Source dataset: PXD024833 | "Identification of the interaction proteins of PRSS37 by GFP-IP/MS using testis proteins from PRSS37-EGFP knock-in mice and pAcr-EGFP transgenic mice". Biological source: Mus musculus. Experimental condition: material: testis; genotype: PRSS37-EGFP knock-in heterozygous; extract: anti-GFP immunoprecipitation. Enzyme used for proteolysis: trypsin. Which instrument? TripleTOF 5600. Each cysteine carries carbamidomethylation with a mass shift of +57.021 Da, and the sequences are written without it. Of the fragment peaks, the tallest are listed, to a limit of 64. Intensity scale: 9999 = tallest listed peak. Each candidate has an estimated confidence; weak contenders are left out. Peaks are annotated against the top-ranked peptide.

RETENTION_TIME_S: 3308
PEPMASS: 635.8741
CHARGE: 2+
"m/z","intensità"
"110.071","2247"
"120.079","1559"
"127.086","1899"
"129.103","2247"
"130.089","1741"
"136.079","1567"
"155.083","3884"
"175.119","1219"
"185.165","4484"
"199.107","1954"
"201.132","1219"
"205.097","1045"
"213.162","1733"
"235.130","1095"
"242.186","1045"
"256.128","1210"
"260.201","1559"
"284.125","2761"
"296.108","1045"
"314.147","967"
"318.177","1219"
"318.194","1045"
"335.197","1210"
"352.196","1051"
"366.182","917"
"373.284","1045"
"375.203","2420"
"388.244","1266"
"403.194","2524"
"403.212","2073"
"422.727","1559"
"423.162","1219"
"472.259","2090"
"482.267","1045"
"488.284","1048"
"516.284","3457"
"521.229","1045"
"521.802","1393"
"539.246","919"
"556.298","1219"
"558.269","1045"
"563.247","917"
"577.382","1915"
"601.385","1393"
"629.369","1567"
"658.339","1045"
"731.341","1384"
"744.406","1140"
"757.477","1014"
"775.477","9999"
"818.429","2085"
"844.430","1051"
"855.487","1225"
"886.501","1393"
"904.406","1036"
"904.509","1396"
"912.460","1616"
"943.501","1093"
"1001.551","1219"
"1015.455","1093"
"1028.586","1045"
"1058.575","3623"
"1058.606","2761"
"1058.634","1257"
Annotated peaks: y2 +LK 260.201, y3 +L 373.284, y5 +GF 577.382, y7 +PT 775.477, y7++ 388.244, y8 +E 904.509, y9 +P 1001.551, y10 +G 1058.575, b2 +VI 213.162, y1-H2O 129.103, y1-NH3 130.089, y7-H2O 757.477, y8-H2O 886.501, a2 185.165, a3 242.186, int. GPE 284.125, int. PTGFL 516.284, int. PTGFLL 629.369, imm. F 120.079
Proposed peptide: VIGPEPTGFLLK
Confidence: 99%
Modifications: none; Chemical formula: C61H99N13O16; Explained intensity: 41%; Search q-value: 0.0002; Protein match: Palmitoyltransferase ZDHHC13 (Zdhhc13, Q9CWU2); Residues the ladder does not order: V1-I2, P6-T7, G8-F9, L11-K12